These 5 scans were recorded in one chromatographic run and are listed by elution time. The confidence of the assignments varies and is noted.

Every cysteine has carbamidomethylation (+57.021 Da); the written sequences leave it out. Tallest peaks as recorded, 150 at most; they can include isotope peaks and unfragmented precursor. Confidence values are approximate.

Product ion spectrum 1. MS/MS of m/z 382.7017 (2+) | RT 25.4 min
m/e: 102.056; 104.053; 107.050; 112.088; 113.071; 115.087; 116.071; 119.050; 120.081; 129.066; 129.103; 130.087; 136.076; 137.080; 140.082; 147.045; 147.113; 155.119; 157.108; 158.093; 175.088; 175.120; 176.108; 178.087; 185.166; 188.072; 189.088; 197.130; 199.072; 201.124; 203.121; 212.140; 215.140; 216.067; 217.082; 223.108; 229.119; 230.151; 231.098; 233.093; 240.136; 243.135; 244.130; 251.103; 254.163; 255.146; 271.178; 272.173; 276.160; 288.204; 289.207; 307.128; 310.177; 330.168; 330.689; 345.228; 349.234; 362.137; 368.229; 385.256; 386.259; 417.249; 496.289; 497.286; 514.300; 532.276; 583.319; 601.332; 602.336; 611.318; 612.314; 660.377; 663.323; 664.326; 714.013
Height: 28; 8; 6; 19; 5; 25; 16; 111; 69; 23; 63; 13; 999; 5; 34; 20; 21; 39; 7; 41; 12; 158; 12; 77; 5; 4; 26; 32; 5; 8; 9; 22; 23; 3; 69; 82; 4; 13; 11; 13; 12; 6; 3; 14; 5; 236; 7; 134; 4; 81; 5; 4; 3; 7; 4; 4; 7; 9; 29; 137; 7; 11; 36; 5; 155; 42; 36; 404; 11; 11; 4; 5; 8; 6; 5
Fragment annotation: 147.11 y1+ +K, 514.30 y5+, 601.33 y6+ +S, 251.10 b2+ +YS, 129.10 y1-H2O+, 130.09 y1-NH3+, 583.32 y6-H2O+, 233.09 b2-H2O+, 223.11 a2+, 244.13 SVG internal, 136.08 immonium Y, 137.08 immonium Y M+1, 602.34 y6+ M+1
Candidate sequences:
1. YSVGNPK - 35%
2. anything else - 65%
Measured neutral mass: 763.389 Da

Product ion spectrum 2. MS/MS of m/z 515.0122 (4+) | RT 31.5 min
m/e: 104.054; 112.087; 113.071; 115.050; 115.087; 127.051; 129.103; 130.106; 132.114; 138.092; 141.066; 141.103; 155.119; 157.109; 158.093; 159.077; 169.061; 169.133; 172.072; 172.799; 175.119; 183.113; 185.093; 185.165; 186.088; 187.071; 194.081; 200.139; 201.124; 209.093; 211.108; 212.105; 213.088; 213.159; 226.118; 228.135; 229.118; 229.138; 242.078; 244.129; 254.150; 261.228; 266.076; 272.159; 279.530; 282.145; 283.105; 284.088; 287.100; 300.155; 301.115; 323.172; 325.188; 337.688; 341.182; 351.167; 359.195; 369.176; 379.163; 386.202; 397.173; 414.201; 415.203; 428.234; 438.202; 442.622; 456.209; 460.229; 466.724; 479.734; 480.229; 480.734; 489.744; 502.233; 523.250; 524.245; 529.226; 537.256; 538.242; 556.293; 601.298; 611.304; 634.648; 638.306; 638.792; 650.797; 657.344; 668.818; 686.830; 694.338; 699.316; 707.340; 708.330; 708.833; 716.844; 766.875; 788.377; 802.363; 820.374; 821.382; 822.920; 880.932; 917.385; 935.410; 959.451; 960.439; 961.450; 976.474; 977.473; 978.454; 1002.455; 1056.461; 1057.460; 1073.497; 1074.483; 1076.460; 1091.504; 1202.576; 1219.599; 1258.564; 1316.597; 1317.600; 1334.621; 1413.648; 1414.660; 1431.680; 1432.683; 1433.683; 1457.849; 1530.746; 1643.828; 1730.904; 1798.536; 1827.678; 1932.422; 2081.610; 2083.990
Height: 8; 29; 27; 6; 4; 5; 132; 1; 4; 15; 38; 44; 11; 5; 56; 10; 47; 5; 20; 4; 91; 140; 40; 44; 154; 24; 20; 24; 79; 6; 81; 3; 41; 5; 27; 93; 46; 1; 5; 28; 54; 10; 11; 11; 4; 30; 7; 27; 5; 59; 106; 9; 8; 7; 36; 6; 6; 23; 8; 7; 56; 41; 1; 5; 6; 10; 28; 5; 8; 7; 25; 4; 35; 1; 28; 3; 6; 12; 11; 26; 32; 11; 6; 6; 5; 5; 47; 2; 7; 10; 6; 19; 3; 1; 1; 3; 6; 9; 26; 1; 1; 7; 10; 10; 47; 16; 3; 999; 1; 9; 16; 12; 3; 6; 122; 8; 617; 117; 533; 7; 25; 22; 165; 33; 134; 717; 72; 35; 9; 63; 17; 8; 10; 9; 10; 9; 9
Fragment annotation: nothing assigned
Candidate sequences: no peptide assigned
Measured neutral mass: 2056.020 Da

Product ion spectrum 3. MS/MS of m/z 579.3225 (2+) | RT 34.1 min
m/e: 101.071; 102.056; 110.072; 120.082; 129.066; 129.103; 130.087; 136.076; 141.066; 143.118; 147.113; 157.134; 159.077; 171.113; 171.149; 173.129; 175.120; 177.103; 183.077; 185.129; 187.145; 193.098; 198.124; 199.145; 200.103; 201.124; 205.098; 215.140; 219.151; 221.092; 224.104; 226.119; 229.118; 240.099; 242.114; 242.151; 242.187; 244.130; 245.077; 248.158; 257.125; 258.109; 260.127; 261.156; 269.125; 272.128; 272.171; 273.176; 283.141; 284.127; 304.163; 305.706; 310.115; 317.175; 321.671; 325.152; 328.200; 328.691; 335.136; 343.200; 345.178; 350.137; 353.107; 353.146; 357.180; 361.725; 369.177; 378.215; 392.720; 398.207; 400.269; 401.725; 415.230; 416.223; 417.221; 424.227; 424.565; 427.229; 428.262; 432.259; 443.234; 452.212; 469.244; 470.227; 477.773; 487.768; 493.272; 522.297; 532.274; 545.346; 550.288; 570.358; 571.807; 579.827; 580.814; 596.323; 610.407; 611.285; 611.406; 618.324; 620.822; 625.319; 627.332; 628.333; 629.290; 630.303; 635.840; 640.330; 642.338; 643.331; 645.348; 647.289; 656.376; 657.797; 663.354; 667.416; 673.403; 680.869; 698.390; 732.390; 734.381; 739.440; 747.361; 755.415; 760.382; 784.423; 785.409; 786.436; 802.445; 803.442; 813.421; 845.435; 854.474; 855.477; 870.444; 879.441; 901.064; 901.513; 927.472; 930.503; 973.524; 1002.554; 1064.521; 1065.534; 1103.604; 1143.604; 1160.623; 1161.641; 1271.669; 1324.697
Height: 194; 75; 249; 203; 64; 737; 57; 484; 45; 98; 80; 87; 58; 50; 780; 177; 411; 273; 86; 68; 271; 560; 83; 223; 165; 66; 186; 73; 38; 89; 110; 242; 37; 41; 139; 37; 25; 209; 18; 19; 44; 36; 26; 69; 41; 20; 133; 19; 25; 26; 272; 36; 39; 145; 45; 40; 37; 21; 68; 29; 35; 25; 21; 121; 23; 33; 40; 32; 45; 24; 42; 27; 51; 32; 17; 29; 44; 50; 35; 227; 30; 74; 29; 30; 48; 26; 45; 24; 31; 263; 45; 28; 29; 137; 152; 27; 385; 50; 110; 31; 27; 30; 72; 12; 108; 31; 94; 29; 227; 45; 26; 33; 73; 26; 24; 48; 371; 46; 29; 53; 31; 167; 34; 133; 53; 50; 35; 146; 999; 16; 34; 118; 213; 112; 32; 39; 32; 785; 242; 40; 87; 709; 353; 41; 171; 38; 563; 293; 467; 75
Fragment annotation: 175.12 y1+ +R, 272.17 y2+ +P, 400.27 y3+ +K, 610.41 y5+ +PI, 305.71 y5++, 739.44 y6+ +E, 854.47 y7+ +D, 205.10 b2+ +GF, 304.16 b3+ +V, 177.10 a2+, 102.06 immonium E, 120.08 immonium F, 273.18 y2+ M+1, 611.41 y5+ M+1, 855.48 y7+ M+1
Candidate sequences:
1. GFVDEPIKPR - 85%
2. anything else - 15%
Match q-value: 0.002; From protein: RND family transporter (FUT82_07075, A0A0B7GWM8); Measured neutral mass: 1156.630 Da

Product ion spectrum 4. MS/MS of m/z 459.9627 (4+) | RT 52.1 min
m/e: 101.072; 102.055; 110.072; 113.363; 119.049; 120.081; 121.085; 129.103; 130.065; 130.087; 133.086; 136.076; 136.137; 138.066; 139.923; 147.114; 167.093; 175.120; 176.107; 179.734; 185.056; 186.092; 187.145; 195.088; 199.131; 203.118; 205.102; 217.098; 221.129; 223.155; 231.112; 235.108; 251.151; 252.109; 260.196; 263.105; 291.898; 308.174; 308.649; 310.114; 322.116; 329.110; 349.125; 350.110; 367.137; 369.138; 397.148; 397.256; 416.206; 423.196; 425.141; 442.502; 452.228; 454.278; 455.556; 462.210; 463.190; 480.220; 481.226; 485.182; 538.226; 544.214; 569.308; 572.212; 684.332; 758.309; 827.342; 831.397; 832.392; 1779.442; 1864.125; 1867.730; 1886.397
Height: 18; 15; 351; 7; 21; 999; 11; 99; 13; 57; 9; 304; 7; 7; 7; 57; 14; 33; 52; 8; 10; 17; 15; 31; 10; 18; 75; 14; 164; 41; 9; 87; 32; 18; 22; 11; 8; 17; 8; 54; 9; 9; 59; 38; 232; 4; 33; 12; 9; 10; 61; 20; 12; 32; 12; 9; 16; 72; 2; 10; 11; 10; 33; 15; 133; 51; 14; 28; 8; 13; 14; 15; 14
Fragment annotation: nothing assigned
Candidate sequences: no confident match
Measured neutral mass: 1835.822 Da

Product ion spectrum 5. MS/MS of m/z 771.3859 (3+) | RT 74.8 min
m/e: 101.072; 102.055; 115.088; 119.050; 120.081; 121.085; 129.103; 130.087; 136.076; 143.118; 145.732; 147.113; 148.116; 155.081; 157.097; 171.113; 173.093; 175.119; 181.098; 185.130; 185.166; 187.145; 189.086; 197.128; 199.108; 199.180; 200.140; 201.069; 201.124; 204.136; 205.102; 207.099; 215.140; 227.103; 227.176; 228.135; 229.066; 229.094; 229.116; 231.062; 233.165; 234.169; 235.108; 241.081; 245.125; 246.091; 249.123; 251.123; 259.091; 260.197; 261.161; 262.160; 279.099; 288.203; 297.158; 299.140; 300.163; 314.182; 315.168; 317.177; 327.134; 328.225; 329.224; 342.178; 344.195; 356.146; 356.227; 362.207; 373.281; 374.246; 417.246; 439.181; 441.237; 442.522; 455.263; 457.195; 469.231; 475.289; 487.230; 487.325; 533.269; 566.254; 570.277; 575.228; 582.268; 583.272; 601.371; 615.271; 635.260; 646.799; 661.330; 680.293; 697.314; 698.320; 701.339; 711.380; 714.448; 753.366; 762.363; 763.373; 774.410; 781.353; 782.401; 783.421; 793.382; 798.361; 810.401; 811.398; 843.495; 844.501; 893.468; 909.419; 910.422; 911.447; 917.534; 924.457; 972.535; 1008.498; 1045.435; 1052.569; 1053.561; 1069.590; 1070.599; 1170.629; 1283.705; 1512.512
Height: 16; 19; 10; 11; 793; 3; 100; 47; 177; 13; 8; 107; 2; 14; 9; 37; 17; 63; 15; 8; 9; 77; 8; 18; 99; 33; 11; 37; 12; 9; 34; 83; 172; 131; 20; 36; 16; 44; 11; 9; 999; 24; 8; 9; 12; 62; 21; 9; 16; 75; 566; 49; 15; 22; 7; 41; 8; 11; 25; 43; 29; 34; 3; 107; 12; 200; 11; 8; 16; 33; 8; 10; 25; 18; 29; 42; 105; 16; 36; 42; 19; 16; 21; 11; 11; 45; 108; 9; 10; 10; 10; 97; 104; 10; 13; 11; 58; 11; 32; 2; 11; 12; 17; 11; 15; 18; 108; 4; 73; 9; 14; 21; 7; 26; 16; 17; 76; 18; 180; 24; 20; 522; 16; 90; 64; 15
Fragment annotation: nothing assigned
Candidate sequences: not identified
Measured neutral mass: 2311.136 Da

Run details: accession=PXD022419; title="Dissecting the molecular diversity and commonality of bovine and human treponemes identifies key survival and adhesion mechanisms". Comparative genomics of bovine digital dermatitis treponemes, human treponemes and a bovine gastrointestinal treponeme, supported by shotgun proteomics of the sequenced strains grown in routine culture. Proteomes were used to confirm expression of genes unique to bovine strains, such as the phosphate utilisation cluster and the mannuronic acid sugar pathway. Sample details: material: cell pellet. Digest: trypsin. The mass spectrometer used for acquisition was Q Exactive.